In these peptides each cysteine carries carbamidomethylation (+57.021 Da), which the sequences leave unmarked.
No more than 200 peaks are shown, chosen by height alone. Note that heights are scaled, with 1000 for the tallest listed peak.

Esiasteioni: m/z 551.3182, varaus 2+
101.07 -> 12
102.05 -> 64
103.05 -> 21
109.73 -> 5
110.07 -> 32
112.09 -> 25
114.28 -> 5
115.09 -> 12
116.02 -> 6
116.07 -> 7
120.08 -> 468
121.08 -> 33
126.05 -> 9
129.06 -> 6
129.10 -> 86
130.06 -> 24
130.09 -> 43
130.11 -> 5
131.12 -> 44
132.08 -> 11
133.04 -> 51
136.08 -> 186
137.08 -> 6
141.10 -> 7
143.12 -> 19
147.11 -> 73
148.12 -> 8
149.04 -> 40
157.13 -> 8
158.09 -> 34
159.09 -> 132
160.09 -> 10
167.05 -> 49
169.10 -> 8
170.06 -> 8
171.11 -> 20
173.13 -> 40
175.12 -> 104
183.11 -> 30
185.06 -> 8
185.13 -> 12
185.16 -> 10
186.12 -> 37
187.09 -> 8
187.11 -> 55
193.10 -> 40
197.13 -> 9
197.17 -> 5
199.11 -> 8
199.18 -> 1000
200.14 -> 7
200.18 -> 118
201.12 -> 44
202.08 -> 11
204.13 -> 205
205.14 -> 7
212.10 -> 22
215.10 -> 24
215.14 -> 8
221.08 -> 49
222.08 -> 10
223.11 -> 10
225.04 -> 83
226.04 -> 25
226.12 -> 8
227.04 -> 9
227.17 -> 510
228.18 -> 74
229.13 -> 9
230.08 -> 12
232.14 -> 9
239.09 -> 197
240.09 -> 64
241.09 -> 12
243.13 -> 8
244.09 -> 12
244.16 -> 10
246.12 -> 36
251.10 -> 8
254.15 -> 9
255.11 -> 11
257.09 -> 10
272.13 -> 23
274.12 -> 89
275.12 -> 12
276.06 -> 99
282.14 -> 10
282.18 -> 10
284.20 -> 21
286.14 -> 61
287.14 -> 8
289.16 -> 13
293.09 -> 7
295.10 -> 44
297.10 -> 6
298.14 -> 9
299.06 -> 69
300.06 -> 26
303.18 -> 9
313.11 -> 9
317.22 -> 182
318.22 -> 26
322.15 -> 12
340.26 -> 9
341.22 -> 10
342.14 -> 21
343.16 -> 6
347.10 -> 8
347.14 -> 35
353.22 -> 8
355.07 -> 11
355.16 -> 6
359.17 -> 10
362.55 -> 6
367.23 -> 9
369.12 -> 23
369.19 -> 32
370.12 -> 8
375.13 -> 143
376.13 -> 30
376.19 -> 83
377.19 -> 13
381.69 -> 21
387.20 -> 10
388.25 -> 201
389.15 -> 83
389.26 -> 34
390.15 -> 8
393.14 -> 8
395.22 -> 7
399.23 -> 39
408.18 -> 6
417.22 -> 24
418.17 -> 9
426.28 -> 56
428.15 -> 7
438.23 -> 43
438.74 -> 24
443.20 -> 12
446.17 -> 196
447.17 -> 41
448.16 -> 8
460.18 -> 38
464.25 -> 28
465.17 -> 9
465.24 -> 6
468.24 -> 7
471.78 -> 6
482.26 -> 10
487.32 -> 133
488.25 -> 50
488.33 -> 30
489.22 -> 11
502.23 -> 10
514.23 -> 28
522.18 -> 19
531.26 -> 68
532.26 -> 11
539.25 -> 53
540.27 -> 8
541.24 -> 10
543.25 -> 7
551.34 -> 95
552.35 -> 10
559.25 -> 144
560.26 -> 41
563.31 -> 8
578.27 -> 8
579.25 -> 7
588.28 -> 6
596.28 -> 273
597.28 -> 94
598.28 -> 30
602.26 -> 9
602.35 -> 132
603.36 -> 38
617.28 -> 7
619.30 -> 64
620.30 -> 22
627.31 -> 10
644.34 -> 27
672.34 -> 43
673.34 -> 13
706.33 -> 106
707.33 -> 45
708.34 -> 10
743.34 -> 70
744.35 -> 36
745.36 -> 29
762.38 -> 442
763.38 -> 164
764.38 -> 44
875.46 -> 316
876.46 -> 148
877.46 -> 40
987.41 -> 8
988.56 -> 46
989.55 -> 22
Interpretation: LLICDVALGK
Probability correct: 99%
Also possible: none
Mass error: -4.1 ppm
Share of listed intensity explained: 53%
Source protein: Protein mono-ADP-ribosyltransferase PARP4 (PARP4, Q9UKK3)
Measured neutral mass: 1100.622 Da
Residues whose order the peaks leave open: none
Fragment matches: y(1)-H2O at 129.10, y(1)-NH3 at 130.09, y(1)-H2O 13C at 130.11, Imm-C(cam) at 133.04, int VA-CO at 143.12, y(1) at 147.11, y(1) 13C at 148.12, int AL-CO at 157.13, int VA at 171.11, int AL at 185.13, y(2)-H2O at 186.12, y(2)-NH3 at 187.11, a(2) at 199.18, a(2) 13C at 200.18, y(2) at 204.13, y(2) 13C at 205.14, int DV at 215.10, b(2) at 227.17, b(2) 13C at 228.18, y(5)^2+ at 244.16, int IC-CO at 246.12, int IC at 274.12, int IC 13C at 275.12, int CD at 276.06, int VAL at 284.20, int DVA at 286.14, int DVA 13C at 287.14, y(3) at 317.22, y(3) 13C at 318.22, b(3) at 340.26, int VALG at 341.22, int CDV at 375.13, int CDV 13C at 376.13, y(7)^2+ at 381.69, y(4) at 388.25, int ICD at 389.15, y(4) 13C at 389.26, int ICD 13C at 390.15, int DVAL at 399.23, y(8)^2+ at 438.23, y(8)^2+ 13C at 438.74, int CDVA at 446.17, int CDVA 13C at 447.17, y(5) at 487.32, y(5) 13C at 488.33, y(6) at 602.35, y(6) 13C at 603.36, y(7) at 762.38, y(7) 13C at 763.38, y(7) 13C2 at 764.38, y(8) at 875.46, y(8) 13C at 876.46

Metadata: The sample was sourced from Homo sapiens. Conditions of this sample: run type: fraction series; strain: HCCLM3; material: cells; health: hepatocellular carcinoma; method: Q Exactive, data-dependent LC-MS/MS. The fragments were produced by HCD.